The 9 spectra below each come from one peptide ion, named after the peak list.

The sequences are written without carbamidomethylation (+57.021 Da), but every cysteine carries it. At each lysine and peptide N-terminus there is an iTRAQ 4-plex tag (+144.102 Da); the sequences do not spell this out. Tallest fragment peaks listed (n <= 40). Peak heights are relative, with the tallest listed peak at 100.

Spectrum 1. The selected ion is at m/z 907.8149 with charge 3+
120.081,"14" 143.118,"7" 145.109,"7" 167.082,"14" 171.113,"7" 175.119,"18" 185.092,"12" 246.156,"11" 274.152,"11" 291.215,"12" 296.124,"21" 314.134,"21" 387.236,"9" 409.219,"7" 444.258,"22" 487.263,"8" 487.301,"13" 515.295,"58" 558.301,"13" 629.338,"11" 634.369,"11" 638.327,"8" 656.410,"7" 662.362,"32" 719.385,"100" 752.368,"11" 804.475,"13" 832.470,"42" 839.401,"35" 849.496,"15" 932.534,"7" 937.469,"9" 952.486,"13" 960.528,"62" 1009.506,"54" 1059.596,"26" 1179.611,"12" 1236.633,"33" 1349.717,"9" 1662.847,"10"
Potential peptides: {"ELGAFGLQVPSELGGLGLSNTQYAR": 0.99}
Mods: only the fixed ones; Theoretical neutral mass: 2720.4255 Da; Mass error: -1.0 ppm; Intensity explained: 91%; Bonds covered: 20 of 24; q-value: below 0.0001; Organism: Mus musculus; Order not shown by the fragments: P10-E12, G15-L16, T21-Q22
Peak labels: 120.081 -> immonium F; 143.118 -> int LG-CO; 145.109 -> intact tag; 167.082 -> int PS-H2O; 171.113 -> int LG; 175.119 -> y1; 185.092 -> int PS; 246.156 -> y2; 274.152 -> b1; 296.124 -> int PSE-H2O; 314.134 -> int PSE; 387.236 -> b2; 409.219 -> y3; 444.258 -> b3; 487.301 -> a4; 515.295 -> b4; 634.369 -> a5; 638.327 -> y5; 662.362 -> b5; 719.385 -> b6; 752.368 -> y6; 804.475 -> a7; 832.470 -> b7; 839.401 -> y7; 932.534 -> a8; 952.486 -> y8; 960.528 -> b8; 1009.506 -> y9; 1059.596 -> b9; 1179.611 -> y11; 1236.633 -> y12; 1349.717 -> y13; 1662.847 -> y16

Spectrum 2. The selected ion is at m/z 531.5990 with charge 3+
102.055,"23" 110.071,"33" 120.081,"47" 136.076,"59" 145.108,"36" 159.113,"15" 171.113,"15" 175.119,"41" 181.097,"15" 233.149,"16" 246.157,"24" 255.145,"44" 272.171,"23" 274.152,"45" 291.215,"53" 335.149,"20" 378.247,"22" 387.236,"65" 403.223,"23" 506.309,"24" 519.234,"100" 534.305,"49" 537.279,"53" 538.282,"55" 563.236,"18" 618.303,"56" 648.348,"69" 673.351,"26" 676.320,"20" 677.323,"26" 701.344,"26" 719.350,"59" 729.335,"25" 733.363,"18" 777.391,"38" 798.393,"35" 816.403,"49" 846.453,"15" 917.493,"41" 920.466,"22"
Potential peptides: {"ELFNEPTVSCPR": 0.99}
Mods: only the fixed ones; Theoretical neutral mass: 1591.7786 Da; Mass error: -2.2 ppm; Intensity explained: 59%; Bonds covered: 10 of 11; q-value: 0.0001; Organism: Mus musculus; Order not shown by the fragments: S9-C10
Peak labels: 102.055 -> immonium E; 120.081 -> immonium F; 145.108 -> intact tag; 175.119 -> y1; 246.157 -> a1; 255.145 -> y2-NH3; 272.171 -> y2; 274.152 -> b1; 387.236 -> b2; 506.309 -> a3; 519.234 -> y4; 534.305 -> b3; 618.303 -> y5; 648.348 -> b4; 701.344 -> y6-H2O; 719.350 -> y6; 777.391 -> b5; 798.393 -> y7-H2O; 816.403 -> y7

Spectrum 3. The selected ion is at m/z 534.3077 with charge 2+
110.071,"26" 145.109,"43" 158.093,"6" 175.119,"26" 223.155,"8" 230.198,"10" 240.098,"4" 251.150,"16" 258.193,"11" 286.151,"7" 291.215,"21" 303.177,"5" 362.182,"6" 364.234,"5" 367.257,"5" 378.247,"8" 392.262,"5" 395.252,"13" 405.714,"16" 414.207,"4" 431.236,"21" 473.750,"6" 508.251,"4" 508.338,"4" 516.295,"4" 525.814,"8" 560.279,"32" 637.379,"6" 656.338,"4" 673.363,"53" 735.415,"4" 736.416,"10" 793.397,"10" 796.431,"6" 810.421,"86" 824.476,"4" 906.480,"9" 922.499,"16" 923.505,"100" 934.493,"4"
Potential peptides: {"LHLEQQR": 0.99}
Mods: only the fixed ones; Theoretical neutral mass: 1066.6005 Da; Mass error: +0.3 ppm; Intensity explained: 66%; Bonds covered: 6 of 6; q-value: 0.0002; Organism: Mus musculus; Order not shown by the fragments: none
Peak labels: 110.071 -> immonium H; 145.109 -> intact tag; 158.093 -> y1-NH3; 175.119 -> y1; 223.155 -> int HL-CO; 230.198 -> a1; 251.150 -> int HL; 258.193 -> b1; 286.151 -> y2-NH3; 303.177 -> y2; 367.257 -> a2; 395.252 -> b2; 405.714 -> y6++; 414.207 -> y3-NH3; 431.236 -> y3; 508.251 -> int HLEQ; 508.338 -> b3; 560.279 -> y4; 637.379 -> b4; 656.338 -> y5-NH3; 673.363 -> y5; 793.397 -> y6-NH3; 810.421 -> y6

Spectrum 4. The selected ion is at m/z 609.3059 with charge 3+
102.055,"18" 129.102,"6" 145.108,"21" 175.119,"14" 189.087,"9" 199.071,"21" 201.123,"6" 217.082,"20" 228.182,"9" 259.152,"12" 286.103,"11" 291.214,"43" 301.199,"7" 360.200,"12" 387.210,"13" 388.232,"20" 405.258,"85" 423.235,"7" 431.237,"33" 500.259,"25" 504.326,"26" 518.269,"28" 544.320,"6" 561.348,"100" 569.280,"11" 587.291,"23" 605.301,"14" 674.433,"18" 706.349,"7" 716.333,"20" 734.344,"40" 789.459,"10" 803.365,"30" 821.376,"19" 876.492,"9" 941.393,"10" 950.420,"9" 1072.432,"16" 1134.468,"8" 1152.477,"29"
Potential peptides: {"NTASSESESDLGVNK": 0.99}
Mods: only the fixed ones; Theoretical neutral mass: 1824.8945 Da; Mass error: +0.8 ppm; Intensity explained: 86%; Bonds covered: 14 of 14; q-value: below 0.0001; Organism: Mus musculus; Order not shown by the fragments: none
Peak labels: 102.055 -> immonium E; 145.108 -> intact tag; 189.087 -> int SE-CO; 199.071 -> int SE-H2O; 217.082 -> int SE; 259.152 -> b1; 291.214 -> y1; 360.200 -> b2; 388.232 -> y2-NH3; 405.258 -> y2; 431.237 -> b3; 500.259 -> b4-H2O; 504.326 -> y3; 518.269 -> b4; 544.320 -> y4-NH3; 561.348 -> y4; 587.291 -> b5-H2O; 605.301 -> b5; 674.433 -> y5; 706.349 -> a6; 716.333 -> b6-H2O; 734.344 -> b6; 789.459 -> y6; 803.365 -> b7-H2O; 821.376 -> b7; 876.492 -> y7; 950.420 -> b8; 1134.468 -> b10-H2O; 1152.477 -> b10

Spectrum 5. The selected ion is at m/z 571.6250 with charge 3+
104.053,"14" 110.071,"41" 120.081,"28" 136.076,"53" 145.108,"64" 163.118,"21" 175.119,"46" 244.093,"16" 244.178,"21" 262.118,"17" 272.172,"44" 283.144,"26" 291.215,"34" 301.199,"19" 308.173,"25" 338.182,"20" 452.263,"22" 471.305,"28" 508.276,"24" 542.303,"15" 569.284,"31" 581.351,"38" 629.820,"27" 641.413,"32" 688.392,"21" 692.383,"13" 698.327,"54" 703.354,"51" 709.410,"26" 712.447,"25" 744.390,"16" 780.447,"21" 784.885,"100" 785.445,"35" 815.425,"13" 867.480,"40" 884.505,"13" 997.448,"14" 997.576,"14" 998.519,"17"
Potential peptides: {"YFNEMSAQGLRPR": 0.99}
Mods: only the fixed ones; Theoretical neutral mass: 1711.8586 Da; Mass error: -3.2 ppm; Intensity explained: 55%; Bonds covered: 7 of 12; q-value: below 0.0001; Organism: Mus musculus; Order not shown by the fragments: S6-R11
Peak labels: 104.053 -> immonium M; 120.081 -> immonium F; 136.076 -> immonium Y; 145.108 -> intact tag; 175.119 -> y1; 244.093 -> int NE; 262.118 -> int FN; 272.172 -> y2; 308.173 -> b1; 508.276 -> y9++; 569.284 -> b3; 581.351 -> y5-NH3; 629.820 -> y11++; 698.327 -> b4; 703.354 -> y12++; 709.410 -> y6-NH3; 780.447 -> y7-NH3; 867.480 -> y8-NH3; 884.505 -> y8; 998.519 -> y9-NH3

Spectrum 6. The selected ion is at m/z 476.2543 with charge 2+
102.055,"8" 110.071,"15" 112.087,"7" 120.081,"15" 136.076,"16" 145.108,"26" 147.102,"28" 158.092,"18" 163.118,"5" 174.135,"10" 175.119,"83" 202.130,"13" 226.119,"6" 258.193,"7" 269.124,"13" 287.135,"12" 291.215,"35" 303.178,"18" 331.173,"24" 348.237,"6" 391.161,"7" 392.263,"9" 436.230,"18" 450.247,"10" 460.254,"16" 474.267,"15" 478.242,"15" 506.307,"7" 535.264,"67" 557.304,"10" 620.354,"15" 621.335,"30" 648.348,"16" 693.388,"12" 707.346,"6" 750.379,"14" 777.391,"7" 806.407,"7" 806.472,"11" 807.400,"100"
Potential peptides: {"GEFGLER": 0.99}
Mods: only the fixed ones; Theoretical neutral mass: 950.4943 Da; Mass error: -0.3 ppm; Intensity explained: 56%; Bonds covered: 6 of 6; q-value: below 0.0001; Organism: Mus musculus; Order not shown by the fragments: none
Peak labels: 102.055 -> immonium E; 112.087 -> immonium R-NH3; 120.081 -> immonium F; 145.108 -> intact tag; 158.092 -> y1-NH3; 174.135 -> a1; 175.119 -> y1; 202.130 -> b1; 287.135 -> y2-NH3; 303.178 -> a2; 331.173 -> b2; 450.247 -> a3; 474.267 -> y4; 478.242 -> b3; 535.264 -> b4; 620.354 -> a5; 621.335 -> y5; 648.348 -> b5; 750.379 -> y6; 777.391 -> b6

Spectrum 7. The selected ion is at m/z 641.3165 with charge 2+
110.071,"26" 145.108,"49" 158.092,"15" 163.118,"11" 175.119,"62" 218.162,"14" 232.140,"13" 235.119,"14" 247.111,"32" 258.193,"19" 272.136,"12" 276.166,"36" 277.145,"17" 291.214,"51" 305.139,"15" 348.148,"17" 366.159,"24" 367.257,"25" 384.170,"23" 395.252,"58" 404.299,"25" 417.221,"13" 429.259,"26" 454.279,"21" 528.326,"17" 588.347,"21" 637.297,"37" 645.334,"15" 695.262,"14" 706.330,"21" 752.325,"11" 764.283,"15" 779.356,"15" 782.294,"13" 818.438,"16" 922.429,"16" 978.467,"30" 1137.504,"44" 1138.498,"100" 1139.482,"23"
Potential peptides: {"SQGIDTMETR": 0.99}
Mods: only the fixed ones; Theoretical neutral mass: 1280.6153 Da; Mass error: +2.5 ppm; Intensity explained: 26%; Bonds covered: 7 of 9; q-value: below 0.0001; Organism: Mus musculus; Order not shown by the fragments: T6-E8
Peak labels: 145.108 -> intact tag; 158.092 -> y1-NH3; 175.119 -> y1; 232.140 -> b1; 276.166 -> y2; 417.221 -> b3; 637.297 -> y5; 645.334 -> b5; 752.325 -> y6; 922.429 -> y8

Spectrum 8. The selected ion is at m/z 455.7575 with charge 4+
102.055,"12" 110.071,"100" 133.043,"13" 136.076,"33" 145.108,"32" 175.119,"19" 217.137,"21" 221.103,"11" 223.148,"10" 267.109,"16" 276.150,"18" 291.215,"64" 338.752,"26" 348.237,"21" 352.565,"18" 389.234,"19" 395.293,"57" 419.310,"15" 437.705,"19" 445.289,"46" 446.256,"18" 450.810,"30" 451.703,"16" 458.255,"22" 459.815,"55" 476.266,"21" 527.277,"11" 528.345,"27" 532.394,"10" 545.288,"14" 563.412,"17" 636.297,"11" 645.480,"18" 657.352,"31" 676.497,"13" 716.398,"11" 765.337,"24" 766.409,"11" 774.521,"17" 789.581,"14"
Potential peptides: {"MLSCEHELLKK": 0.99}
Mods: only the fixed ones; Theoretical neutral mass: 1819.0061 Da; Mass error: -2.9 ppm; Intensity explained: 66%; Bonds covered: 10 of 10; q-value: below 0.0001; Organism: Mus musculus; Order not shown by the fragments: none
Peak labels: 102.055 -> immonium E; 110.071 -> immonium H; 133.043 -> immonium C(cam); 145.108 -> intact tag; 267.109 -> int EH; 276.150 -> b1; 291.215 -> y1; 338.752 -> y3++; 352.565 -> y6+++; 389.234 -> b2; 395.293 -> y4++; 450.810 -> y5-H2O++; 451.703 -> b6++; 458.255 -> b3-H2O; 459.815 -> y5++; 476.266 -> b3; 528.345 -> y6++; 563.412 -> y2; 636.297 -> b4; 676.497 -> y3; 716.398 -> y9++; 765.337 -> b5; 789.581 -> y4

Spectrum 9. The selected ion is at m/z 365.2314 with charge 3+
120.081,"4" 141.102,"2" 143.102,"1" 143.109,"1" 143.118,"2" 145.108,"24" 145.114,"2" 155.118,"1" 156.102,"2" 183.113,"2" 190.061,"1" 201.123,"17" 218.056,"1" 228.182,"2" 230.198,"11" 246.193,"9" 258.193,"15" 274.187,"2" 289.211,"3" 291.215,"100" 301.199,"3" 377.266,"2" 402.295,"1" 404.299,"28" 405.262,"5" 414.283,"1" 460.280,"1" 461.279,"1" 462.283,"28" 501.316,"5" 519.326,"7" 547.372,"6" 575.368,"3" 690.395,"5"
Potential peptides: {"LFGLDIK": 0.98}
Mods: only the fixed ones; Theoretical neutral mass: 1092.6787 Da; Mass error: -5.7 ppm; Intensity explained: 82%; Bonds covered: 6 of 6; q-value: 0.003; Order not shown by the fragments: none
Peak labels: 120.081 -> immonium F; 145.108 -> intact tag; 230.198 -> a1; 258.193 -> b1; 274.187 -> y1-NH3; 291.215 -> y1; 377.266 -> a2; 404.299 -> y2; 405.262 -> b2; 462.283 -> b3; 501.316 -> y3-H2O; 519.326 -> y3; 547.372 -> a4; 575.368 -> b4; 690.395 -> b5

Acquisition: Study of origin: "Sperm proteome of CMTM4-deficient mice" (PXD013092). The origin of the sample is Mus musculus. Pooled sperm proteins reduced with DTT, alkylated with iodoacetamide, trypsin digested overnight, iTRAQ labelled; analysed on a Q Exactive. Recorded for this sample: material: sperm; itraq mix: Cmtm4 knockout and wild type. Enzyme: trypsin. MS instrument: Q Exactive.